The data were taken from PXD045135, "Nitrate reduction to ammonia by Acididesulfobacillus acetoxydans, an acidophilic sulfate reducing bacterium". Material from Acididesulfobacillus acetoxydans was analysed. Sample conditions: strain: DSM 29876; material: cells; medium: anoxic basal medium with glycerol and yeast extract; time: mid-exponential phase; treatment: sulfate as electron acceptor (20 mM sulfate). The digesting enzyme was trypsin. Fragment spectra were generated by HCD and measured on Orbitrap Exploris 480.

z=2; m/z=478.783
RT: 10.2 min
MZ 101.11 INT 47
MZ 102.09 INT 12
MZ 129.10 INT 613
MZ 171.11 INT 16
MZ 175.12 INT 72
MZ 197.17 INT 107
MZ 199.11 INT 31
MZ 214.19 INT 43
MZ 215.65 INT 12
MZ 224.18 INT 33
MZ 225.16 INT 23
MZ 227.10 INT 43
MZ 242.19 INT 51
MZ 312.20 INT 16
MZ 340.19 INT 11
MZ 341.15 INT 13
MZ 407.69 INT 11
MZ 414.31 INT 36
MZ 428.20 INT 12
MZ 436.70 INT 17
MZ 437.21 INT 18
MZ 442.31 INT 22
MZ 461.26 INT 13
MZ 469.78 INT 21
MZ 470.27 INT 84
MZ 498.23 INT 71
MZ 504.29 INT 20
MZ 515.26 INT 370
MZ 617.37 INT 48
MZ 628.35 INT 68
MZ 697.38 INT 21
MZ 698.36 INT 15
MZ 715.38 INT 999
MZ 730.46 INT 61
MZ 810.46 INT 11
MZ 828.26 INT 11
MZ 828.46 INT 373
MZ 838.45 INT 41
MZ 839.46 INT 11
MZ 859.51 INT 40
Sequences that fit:
1) KISIPNER [near certain]
Modifications: none
Share of listed intensity explained: 67%
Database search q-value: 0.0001
Residues the ladder does not order: P5-E7
Interpreted peaks: y1 175.12, y4 515.26, y5 628.35, y6 715.38, y7 828.46, b2 242.19, b4 442.31, y4-NH3 498.23, y7-H2O 810.46, b2-H2O 224.18, b2-NH3 225.16, b3-NH3 312.20, a1 101.11, a2 214.19, a4 414.31, precursor-H2O^2 469.78, precursor-NH3^2 470.27, internal PNE 341.15